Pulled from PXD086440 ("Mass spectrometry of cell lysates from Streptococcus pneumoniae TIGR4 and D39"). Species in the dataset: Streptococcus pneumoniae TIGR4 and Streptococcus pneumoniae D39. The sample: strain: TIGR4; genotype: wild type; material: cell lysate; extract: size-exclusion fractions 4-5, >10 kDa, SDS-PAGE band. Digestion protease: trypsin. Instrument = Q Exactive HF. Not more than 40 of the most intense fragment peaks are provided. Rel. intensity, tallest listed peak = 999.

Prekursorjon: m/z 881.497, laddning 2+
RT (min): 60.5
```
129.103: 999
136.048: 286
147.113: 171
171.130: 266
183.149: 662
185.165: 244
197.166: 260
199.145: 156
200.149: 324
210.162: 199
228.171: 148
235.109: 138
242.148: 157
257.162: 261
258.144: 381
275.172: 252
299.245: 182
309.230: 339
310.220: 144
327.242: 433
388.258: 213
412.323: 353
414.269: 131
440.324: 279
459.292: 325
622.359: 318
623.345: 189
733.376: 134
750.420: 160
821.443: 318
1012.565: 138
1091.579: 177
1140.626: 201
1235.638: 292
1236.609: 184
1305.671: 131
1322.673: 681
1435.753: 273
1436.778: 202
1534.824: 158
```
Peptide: KVVISGSGNVAQYALQK - confident
Theoretical neutral mass: 1760.9785 Da; Precursor neutral mass: 1760.979 Da; Order not shown by the fragments: K1-V2, G6-S7, G8-V10
Ions assigned:
y1	147.11
y2	275.17
y3	388.26
y4	459.29
y5	622.36
y6	750.42
y7	821.44
y10	1091.58
y12	1235.64
y13	1322.67
y14	1435.75
y15	1534.82
b2	228.17
b3	327.24
b4	440.32
b11	1012.57
b12	1140.63
y1-H2O	129.10
y2-H2O	257.16
y2-NH3	258.14
y6-NH3	733.38
b2-H2O	210.16
b3-H2O	309.23
a3	299.25
internal-VV	199.15
internal-YA	235.11
internal-LQ	242.15